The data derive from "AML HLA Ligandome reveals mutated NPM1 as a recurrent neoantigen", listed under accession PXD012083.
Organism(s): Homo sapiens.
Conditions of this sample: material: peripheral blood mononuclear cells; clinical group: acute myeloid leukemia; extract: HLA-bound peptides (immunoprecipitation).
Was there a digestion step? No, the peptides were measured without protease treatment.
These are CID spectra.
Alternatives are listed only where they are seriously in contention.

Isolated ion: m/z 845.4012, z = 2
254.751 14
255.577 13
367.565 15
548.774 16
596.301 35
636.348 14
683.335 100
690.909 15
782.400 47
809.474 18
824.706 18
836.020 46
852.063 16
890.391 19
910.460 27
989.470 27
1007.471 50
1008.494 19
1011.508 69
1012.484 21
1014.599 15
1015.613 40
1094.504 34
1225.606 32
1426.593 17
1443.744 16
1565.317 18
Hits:
1. STFEDVTQVSSAYQK 0.90
Error: -0.9 ppm | Backbone bonds with an ion: 6 of 14 | Precursor neutral mass: 1688.788 Da
Fragment matches:
- 683.335: y6
- 1011.508: y9
- 1007.471: b9
- 782.400: y7
- 596.301: y5
- 1094.504: b10
- 1225.606: y11
- 910.460: y8
- 890.391: b8-H2O